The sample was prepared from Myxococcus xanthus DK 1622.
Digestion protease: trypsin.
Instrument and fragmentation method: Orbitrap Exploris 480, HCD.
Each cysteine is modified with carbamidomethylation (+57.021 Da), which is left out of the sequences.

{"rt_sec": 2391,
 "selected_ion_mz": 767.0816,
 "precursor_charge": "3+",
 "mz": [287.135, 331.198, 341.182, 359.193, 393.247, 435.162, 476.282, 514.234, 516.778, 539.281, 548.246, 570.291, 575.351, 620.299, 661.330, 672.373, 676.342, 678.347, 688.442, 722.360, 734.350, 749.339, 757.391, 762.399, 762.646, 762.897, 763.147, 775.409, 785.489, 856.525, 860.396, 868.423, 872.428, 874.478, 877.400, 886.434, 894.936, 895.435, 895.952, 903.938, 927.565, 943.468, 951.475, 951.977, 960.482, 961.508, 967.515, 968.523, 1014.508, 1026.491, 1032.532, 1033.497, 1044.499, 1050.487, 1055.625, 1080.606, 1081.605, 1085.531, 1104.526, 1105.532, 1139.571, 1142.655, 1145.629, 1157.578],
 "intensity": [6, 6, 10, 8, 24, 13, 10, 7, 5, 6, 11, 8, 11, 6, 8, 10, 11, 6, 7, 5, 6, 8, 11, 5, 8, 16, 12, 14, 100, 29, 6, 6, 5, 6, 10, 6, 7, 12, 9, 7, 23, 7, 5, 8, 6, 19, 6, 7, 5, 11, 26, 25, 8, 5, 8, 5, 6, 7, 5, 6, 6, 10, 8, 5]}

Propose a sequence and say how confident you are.
TGSLPMGLDATLSQAAPLVTSLR, very strong, 99%

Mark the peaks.
int SQA at 287.135 | a(4) at 331.198 | b(4)-H2O at 341.182 | b(4) at 359.193 | y(7)++ at 393.247 | y(4) at 476.282 | int PMGLD at 514.234 | y(5) at 575.351 | y(6) at 688.442 | b(8) at 757.391 | y(7) at 785.489 | y(8) at 856.525 | b(9) at 872.428 | y(9) at 927.565 | b(10) at 943.468 | b(11)-H2O at 1026.491 | b(11) at 1044.499 | y(10) at 1055.625 | b(12)-H2O at 1139.571 | y(11) at 1142.655 | b(12) at 1157.578
Likely interfering peptide: QHDALLGAEDPKLSEMALLASVVHTYQK (4+, m/z 766.90): y(4) at 539.281 | y(5) at 676.342 | y(6) at 775.409 | y(7) at 874.478 | y(8) at 961.508 | b(10) at 1050.487 | y(10) at 1145.629